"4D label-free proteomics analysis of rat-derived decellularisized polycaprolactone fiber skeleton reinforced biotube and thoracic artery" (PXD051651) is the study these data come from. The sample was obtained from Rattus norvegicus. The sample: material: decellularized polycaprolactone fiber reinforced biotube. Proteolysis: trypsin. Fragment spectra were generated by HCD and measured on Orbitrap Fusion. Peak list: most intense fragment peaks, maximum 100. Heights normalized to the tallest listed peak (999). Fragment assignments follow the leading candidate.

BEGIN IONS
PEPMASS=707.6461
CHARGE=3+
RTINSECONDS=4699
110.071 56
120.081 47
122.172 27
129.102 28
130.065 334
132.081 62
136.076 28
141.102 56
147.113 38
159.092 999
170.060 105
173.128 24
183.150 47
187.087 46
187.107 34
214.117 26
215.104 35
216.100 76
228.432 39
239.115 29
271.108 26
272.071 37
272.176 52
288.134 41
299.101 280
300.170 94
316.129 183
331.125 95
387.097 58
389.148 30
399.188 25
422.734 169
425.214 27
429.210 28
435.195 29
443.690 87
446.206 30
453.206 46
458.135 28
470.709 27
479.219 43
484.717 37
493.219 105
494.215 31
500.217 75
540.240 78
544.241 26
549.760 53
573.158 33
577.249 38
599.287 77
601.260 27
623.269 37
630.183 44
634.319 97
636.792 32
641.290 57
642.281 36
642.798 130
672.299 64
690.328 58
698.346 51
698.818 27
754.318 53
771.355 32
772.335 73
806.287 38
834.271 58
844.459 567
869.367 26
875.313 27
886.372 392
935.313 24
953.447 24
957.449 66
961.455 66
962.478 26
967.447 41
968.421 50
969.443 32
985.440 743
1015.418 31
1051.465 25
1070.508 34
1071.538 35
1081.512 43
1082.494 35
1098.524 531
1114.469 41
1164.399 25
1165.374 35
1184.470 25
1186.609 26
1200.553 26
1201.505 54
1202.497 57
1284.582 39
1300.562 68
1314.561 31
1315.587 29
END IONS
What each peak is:
mz,ion
129.10,y1-H2O
147.11,y1
159.09,immonium W
173.13,y3++
272.07,b2-H2O
331.13,TND internal
387.10,b3-H2O
389.15,C[Carbamidomethyl]EV internal
422.73,y7++
458.14,b4-H2O
500.22,PIC[Carbamidomethyl]E internal
573.16,b5-H2O
599.29,PIC[Carbamidomethyl]EV internal
630.18,b6-H2O
634.32,y5
834.27,b7
844.46,y7
935.31,b8
1164.40,b10
1186.61,y10
Leading candidate: EC[Carbamidomethyl]DADGWTNDIPIC[Carbamidomethyl]EVVK - probable, 90%
Modifications: carbamidomethylation on C2 and carbamidomethylation on C14; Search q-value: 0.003; Protein's organism: Rattus norvegicus; Precursor neutral mass: 2119.916 Da